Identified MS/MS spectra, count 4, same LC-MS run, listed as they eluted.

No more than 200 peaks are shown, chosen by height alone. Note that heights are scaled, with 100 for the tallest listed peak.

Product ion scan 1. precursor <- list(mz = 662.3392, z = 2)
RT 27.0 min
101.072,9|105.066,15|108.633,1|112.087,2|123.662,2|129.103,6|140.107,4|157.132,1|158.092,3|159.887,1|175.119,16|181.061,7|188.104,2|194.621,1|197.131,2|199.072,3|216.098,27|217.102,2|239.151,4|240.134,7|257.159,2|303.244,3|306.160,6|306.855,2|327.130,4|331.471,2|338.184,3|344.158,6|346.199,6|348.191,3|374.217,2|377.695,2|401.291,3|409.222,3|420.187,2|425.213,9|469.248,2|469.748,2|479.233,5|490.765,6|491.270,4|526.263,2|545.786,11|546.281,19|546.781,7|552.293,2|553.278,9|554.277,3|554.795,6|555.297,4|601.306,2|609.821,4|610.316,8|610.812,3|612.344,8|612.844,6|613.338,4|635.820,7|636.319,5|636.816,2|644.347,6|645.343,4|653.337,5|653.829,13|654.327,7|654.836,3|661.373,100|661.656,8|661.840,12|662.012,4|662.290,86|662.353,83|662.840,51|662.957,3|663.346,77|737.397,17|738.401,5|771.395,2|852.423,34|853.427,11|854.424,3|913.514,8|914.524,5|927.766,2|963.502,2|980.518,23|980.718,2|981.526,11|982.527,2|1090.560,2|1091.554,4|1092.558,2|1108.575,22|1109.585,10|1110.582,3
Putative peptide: SQQKDK(+56.03)QSYR
Match probability: 0.90
Monoisotopic mass: 1322.6579 Da
Species: Homo sapiens
Annotation:
ion	m/z
y6	852.423
b2	216.098
y7	980.518
y8	1108.575
y8-NH3^2+	546.281
y5	737.397
y1	175.119
parent-NH3^2+	653.829
y7 isotope	981.526
y6 isotope	853.427
y8-H2O^2+	545.786
y8 isotope	1109.585
y3	425.213
Imm-Q	101.072
y4	553.278
y9-NH3^2+	610.316
y8-NH3^2+ isotope	546.781
parent-NH3^2+ isotope	654.327
y8^2+	554.795
y7^2+	490.765
b3	344.158
y5 isotope	738.401
parent-H2O^2+	653.337
y9-H2O^2+	609.821
y8^2+ isotope	555.297
y8-NH3	1091.554
y7^2+ isotope	491.270
b3-NH3	327.130
b2-NH3	199.072
y2	338.184
y9-NH3^2+ isotope	610.812
y8 2nd isotope	1110.582
y6 2nd isotope	854.424
y1-NH3	158.092
y4 isotope	554.277
b6	771.395
y7 2nd isotope	982.527
internal QK	257.159
y8-H2O	1090.560
y8-NH3 isotope	1092.558
Imm-R-NH3	112.087
y7-NH3	963.502
b6-NH3^2+	377.695
a2	188.104
b2 isotope	217.102

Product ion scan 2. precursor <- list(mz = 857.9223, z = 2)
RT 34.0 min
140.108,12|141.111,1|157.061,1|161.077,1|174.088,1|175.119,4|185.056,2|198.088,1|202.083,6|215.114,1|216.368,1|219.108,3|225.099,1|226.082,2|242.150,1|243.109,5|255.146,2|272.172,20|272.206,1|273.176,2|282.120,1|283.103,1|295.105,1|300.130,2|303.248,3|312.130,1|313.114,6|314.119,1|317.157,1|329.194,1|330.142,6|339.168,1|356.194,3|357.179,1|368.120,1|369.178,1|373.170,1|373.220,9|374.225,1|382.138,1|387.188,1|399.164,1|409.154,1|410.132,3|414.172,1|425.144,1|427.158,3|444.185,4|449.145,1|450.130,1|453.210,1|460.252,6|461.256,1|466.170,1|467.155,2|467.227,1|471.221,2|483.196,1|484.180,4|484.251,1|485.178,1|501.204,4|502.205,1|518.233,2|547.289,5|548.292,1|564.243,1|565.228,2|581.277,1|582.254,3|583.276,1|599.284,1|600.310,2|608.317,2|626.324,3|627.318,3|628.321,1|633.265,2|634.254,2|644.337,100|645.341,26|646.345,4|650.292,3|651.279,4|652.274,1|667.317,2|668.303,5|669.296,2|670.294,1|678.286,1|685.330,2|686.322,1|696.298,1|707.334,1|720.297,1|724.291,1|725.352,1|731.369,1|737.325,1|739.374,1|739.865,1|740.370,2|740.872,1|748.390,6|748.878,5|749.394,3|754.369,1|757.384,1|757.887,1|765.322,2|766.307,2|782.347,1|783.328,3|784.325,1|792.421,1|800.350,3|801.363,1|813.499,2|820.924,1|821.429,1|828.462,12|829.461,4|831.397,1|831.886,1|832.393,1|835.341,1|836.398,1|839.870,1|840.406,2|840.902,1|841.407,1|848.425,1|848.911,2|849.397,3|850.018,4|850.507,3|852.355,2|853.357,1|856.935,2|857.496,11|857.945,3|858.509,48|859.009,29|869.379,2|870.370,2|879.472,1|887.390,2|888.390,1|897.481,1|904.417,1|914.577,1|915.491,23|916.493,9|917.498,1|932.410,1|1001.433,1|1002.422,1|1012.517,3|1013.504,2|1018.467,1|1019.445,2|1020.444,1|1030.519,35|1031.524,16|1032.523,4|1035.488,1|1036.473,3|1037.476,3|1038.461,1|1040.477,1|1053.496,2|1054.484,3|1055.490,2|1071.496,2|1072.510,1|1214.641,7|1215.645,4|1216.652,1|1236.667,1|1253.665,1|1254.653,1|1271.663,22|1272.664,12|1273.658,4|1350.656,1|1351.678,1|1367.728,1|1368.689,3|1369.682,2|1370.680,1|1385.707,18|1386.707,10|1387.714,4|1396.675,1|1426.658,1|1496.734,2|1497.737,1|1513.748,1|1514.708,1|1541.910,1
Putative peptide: SNQNGK(+56.03)DSK(+56.03)PSSTPR
Match probability: 0.90
Monoisotopic mass: 1713.8282 Da
Species: Homo sapiens
Annotation:
ion	m/z
y6	644.337
y9	1030.519
y6 isotope	645.341
y8	915.491
y11	1271.663
y2	272.172
y12	1385.707
y9 isotope	1031.524
y11 isotope	1272.664
y7	828.462
y12 isotope	1386.707
y3	373.220
y8 isotope	916.493
y10	1214.641
y4	460.252
b2	202.083
b3-NH3	313.114
b3	330.142
internal NQ	243.109
b6-NH3	668.303
y13-NH3^2+	748.878
y5	547.289
y7 isotope	829.461
y1	175.119
b4	444.185
y10 isotope	1215.645
y9 2nd isotope	1032.523
b5-NH3	484.180
b5	501.204
y11 2nd isotope	1273.658
y6 2nd isotope	646.345
y12 2nd isotope	1387.714
y12-NH3	1368.689
y9-H2O	1012.517
y6-H2O	626.324
b7-NH3	783.328
y3-NH3	356.194
b9-NH3	1054.484
b4-NH3	427.158
b7	800.350
y2 isotope	273.176
b6	685.330
b8	887.390
b9-H2O	1053.496
y12-NH3 isotope	1369.682
internal QNG	300.130
y13-NH3	1496.734
internal NGK(+56.03)D	471.221
y2-NH3	255.146
b8-H2O	869.379
b6-H2O	667.317
parent-H2O^2+	848.911
b2-NH3	185.056
b9-NH3 isotope	1055.490
y4 isotope	461.256
y3 isotope	374.225
y8 2nd isotope	917.498
y13-NH3 isotope	1497.737
y8-H2O	897.481
b3-H2O	312.130
internal GK(+56.03)D	357.179
b7-NH3 isotope	784.325
internal PSST	373.170
y10 2nd isotope	1216.652
internal QNGK(+56.03)	484.251
y13^2+	757.384
y13^2+ isotope	757.887
b5 isotope	502.205
internal GK(+56.03)	242.150
a2	174.088
y5 isotope	548.292
y12-NH3 2nd isotope	1370.680
internal NQNG	414.172
b8 isotope	888.390
internal K(+56.03)DS-H2O	369.178
internal K(+56.03)DS	387.188
b7-H2O	782.347
b3-NH3 isotope	314.119
b5-H2O	483.196
b13-NH3	1426.658
internal NQ-CO	215.114

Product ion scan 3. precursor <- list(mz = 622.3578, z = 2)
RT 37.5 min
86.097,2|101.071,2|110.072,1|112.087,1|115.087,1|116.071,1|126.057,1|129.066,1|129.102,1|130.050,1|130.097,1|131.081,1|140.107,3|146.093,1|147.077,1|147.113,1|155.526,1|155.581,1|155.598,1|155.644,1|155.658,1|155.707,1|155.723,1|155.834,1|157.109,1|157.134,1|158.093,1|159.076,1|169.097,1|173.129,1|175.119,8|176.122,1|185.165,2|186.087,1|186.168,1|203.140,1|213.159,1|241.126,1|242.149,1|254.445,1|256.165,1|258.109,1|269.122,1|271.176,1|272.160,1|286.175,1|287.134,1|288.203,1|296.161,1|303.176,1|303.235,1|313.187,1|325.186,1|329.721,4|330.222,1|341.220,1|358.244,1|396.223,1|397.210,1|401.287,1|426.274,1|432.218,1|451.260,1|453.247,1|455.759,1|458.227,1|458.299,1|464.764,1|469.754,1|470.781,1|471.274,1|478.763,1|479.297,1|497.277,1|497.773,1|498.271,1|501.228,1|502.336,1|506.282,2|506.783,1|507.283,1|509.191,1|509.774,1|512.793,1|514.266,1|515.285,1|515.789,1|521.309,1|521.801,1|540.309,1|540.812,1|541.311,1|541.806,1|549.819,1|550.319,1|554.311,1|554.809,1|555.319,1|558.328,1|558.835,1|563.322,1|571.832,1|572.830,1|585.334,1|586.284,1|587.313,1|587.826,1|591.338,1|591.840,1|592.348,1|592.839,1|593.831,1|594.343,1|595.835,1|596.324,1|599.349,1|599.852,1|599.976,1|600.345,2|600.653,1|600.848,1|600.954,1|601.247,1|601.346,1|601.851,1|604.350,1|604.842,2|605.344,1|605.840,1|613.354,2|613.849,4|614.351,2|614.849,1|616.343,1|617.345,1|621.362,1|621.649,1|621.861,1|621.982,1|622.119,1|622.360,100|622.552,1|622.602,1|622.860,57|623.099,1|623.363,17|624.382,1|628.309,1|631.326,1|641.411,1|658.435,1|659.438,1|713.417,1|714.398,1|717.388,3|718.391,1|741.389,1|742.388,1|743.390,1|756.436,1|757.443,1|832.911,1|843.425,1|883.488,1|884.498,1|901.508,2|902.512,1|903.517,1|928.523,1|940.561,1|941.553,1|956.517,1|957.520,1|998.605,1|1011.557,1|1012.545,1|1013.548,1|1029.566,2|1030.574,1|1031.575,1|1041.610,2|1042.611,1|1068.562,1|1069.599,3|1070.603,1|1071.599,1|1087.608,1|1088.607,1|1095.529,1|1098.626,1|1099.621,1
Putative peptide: GAGTK(+56.03)DRTLIR
Match probability: 0.90
Monoisotopic mass: 1242.7044 Da
Species: Homo sapiens
Annotation:
ion	m/z
parent^2+	622.360
parent^2+ isotope	622.860
parent^2+ 2nd isotope	623.363
y1	175.119
parent-NH3^2+	613.849
y5^2+	329.721
b10	1069.599
Imm-L/I	86.097
a2	101.071
parent-NH3^2+ isotope	614.351
parent-H2O^2+	613.354
y8-NH3	1041.610
y6-NH3	756.436
b9	956.517
b10 isotope	1070.603
y7-NH3	940.561
y5	658.435
y5^2+ isotope	330.222
parent-NH3^2+ 2nd isotope	614.849
y8-NH3 isotope	1042.611
y9-NH3^2+	549.819
y2-NH3	271.176
y9^2+	558.328
b2	129.066
y4	502.336
y6-NH3 isotope	757.443
b9 isotope	957.520
y2	288.203
b3	186.087
a3	158.093
y1 isotope	176.122
y5-NH3	641.411
y3	401.287
y7-NH3^2+	470.781
y9-NH3^2+ isotope	550.319
y8-NH3^2+	521.309
y9-NH3	1098.626
b6	586.284
Imm-R-NH3	112.087
b7	742.388
b8	843.425
b9^2+	478.763
b9-H2O^2+	469.754
b4	287.134
b10 2nd isotope	1071.599
y9-NH3 isotope	1099.621
b7 isotope	743.390
internal GT-CO	131.081
b4-H2O	269.122
a9	928.523
y5 isotope	659.438
y1-H2O	157.109
y10-NH3^2+	585.334
internal TK(+56.03)	286.175
b5-H2O	453.247
internal GTK(+56.03)D	458.227
y7^2+	479.297
internal GT	159.076

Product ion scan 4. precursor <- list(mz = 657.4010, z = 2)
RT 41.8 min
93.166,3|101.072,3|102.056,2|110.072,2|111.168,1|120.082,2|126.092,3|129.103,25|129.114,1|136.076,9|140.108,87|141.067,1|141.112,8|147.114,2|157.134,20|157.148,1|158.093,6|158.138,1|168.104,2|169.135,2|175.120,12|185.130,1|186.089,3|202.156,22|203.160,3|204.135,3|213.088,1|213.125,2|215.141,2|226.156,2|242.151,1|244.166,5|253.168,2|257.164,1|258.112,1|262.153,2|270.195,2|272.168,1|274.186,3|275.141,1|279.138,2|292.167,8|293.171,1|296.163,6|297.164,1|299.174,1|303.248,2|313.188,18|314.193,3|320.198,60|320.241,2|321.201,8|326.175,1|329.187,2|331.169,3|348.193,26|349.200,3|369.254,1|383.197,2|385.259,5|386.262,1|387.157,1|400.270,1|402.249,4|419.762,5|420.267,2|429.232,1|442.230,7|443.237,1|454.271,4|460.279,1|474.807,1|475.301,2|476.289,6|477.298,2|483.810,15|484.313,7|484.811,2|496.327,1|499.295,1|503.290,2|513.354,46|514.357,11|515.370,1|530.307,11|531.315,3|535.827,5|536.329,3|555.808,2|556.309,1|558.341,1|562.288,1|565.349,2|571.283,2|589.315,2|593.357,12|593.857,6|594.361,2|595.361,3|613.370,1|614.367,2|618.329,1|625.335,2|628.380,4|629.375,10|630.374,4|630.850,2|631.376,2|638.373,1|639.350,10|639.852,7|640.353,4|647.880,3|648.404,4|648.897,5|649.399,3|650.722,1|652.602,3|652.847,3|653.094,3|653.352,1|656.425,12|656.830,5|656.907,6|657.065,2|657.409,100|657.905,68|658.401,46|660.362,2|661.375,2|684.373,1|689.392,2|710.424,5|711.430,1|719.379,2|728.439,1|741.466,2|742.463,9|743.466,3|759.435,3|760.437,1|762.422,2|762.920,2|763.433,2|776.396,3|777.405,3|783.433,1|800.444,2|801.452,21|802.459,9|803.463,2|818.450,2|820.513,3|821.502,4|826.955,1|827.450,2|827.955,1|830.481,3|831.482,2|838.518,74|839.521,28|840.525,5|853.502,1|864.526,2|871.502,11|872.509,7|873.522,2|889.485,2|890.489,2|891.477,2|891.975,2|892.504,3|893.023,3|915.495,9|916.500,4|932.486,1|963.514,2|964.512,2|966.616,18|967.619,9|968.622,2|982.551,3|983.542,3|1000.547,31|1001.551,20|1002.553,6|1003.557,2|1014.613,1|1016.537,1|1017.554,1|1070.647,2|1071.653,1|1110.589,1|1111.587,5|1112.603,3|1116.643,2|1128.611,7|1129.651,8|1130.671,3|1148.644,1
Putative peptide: K(+56.03)YKPLDLRPK
Match probability: 0.90
Monoisotopic mass: 1312.7867 Da
Species: Homo sapiens
Annotation:
ion	m/z
parent^2+	657.409
y7	838.518
parent^2+ isotope	657.905
a2	320.198
y4	513.354
parent^2+ 2nd isotope	658.401
y7 isotope	839.521
b2	348.193
y1-H2O	129.103
b6	801.452
a1	157.134
y8	966.616
y8^2+	483.810
y4 isotope	514.357
Imm-Y	136.076
y8 isotope	967.619
b6 isotope	802.459
a2 isotope	321.201
internal YK	292.167
y8^2+ isotope	484.313
b3	476.289
y7^2+	419.762
y2	244.166
b8^2+	535.827
y7 2nd isotope	840.525
parent-NH3^2+	648.897
y5	628.380
parent-H2O^2+	648.404
internal KPLD	454.271
parent-NH3^2+ isotope	649.399
internal PLDLR	595.361
b2 isotope	349.200
b2-NH3	331.169
b8^2+ isotope	536.329
y7-H2O	820.513
y6	741.466
b8	1070.647
internal LR	270.195
y8 2nd isotope	968.622
y7^2+ isotope	420.267
b6 2nd isotope	803.463
y8-NH3^2+	475.301
y1	147.114
y9^2+	565.349
y8^2+ 2nd isotope	484.811
y2-H2O	226.156
internal YK isotope	293.171
a1 isotope	158.138
b8 isotope	1071.653
y4-NH3	496.327
Imm-R	129.114
y3	400.270
internal PLD	326.175
y8-H2O^2+	474.807

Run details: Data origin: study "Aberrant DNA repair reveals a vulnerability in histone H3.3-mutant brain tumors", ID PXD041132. Taxon: Homo sapiens. Recorded for this sample: strain: U2OS; material: cells (histone gel bands from total extract). The peptides come from proteins digested with trypsin. Setup: Q Exactive HF, HCD.